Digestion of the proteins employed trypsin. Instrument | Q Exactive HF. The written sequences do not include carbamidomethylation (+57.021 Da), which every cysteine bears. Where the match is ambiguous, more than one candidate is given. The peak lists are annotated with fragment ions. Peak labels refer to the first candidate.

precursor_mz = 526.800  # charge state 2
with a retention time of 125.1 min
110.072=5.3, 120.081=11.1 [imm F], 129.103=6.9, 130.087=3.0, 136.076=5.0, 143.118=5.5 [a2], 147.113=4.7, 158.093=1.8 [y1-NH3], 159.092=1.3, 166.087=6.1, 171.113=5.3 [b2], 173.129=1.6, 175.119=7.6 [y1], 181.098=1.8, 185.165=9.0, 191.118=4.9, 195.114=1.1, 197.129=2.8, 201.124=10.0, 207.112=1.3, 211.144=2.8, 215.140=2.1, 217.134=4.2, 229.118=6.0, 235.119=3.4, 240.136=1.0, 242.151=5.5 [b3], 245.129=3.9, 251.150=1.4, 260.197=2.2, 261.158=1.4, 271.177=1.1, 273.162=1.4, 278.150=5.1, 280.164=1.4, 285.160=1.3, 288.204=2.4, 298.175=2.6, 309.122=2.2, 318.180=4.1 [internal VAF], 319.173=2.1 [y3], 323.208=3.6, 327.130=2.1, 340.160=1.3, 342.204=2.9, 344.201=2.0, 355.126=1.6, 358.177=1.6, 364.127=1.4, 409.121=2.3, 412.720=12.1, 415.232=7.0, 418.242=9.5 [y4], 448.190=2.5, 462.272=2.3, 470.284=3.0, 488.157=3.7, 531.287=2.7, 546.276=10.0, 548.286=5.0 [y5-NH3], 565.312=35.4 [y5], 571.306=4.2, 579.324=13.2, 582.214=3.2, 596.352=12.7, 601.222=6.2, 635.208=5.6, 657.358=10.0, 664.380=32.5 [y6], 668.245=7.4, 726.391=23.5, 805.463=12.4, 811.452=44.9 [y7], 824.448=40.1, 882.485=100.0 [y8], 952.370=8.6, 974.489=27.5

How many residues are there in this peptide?
The peptide is 10 residues long.

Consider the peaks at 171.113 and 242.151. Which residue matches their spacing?
For a gap of 71.038, the match is alanine (A), with residue mass 71.037.

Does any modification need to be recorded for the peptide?
No modification to report.

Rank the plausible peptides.
AVAFVFVGSR
Match confidence: very strong, 99%

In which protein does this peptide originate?
GDP-L-fucose synthase (BN1205_033560, V4Z5Q0, Toxoplasma gondii), residues 150 to 159.

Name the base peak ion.
That peak, m/z 882.485, is y8: the last 8 residues (AFVFVGSR), charge 1+.

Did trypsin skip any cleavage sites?
Zero.